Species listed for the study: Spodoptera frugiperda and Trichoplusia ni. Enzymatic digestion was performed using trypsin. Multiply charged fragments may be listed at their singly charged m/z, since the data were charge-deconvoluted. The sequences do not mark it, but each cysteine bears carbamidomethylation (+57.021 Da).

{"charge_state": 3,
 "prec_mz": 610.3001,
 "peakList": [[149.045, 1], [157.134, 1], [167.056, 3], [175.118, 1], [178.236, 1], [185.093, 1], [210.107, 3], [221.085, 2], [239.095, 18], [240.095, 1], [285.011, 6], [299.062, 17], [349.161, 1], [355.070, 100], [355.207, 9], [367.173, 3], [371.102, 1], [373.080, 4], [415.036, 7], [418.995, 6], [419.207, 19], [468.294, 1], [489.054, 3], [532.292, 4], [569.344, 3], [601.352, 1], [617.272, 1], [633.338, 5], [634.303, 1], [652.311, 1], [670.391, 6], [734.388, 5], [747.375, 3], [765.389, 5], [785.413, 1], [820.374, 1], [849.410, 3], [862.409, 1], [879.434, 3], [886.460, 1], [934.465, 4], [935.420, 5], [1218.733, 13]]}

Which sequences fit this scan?
QTHPSTINTDTTIPM[+15.9949]R - very strong

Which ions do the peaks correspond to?
175.118 (y1) | 419.207 (y3) | 210.107 (y3++) | 532.292 (y4) | 633.338 (y5) | 734.388 (y6) | 849.410 (y7) | 367.173 (b3) | 652.311 (b6) | 765.389 (b7) | 879.434 (b8) | 355.207 (y3-CH4SO) | 468.294 (y4-CH4SO) | 569.344 (y5-CH4SO) | 670.391 (y6-CH4SO) | 785.413 (y7-CH4SO) | 886.460 (y8-CH4SO) | 349.161 (b3-H2O) | 747.375 (b7-H2O) | 862.409 (b8-NH3)

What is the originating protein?
116 kDa U5 small nuclear ribonucleoprotein component (LOC113494621, A0A7E5VKK1, Trichoplusia ni), residues 152 to 167.